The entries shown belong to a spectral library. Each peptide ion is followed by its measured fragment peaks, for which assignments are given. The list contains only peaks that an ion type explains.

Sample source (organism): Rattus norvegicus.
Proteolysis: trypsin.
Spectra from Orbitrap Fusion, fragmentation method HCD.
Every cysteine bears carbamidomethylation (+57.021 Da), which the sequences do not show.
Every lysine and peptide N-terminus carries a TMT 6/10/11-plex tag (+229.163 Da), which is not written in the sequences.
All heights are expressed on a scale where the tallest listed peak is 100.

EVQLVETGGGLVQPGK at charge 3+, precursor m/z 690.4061
(230.170, 20) intact tag
(359.213, 1) b1
(376.276, 10) y1
(433.298, 4) y2
(458.281, 1) b2
(530.351, 11) y3
(586.341, 6) b3
(640.398, 1) y4-18
(641.383, 2) y4-17
(658.407, 100) y4
(699.425, 7) b4
(798.493, 5) b5
(927.535, 3) b6
(1199.647, 3) b10
Match probability: 99%

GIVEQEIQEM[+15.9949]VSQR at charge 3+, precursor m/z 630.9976
(175.119, 35) y1
(230.170, 74) intact tag
(287.192, 20) b1
(303.178, 11) y2
(371.191, 24) internal QEI
(372.281, 24) a2
(390.210, 34) y3
(400.276, 73) b2
(471.350, 12) a3
(489.278, 20) y4
(499.345, 100) b3
(572.315, 31) y5-64
(600.393, 16) a4
(628.387, 90) b4
(636.314, 12) y5
(701.358, 46) y6-64
(728.451, 16) a5
(756.446, 70) b5
(765.356, 19) y6
(829.416, 73) y7-64
(857.494, 30) a6
(885.489, 90) b6
(893.414, 19) y7
(942.501, 21) y8-64
(998.572, 10) b7
Match probability: 99%

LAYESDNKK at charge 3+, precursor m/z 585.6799
(136.076, 4) imm(Y)
(230.170, 100) intact tag
(315.259, 19) a1
(343.254, 27) b1
(376.276, 17) y1
(386.297, 4) a2
(414.292, 21) b2
(424.292, 35) y3^2
(525.322, 14) y5^2
(549.361, 4) a3
(577.355, 11) b3
(589.843, 5) y6^2
(671.375, 13) y7^2
(678.403, 3) a4
(706.398, 12) b4
(706.894, 23) y8^2
(908.457, 20) b6
(1049.637, 5) y5
(1178.677, 3) y6
Match probability: 99%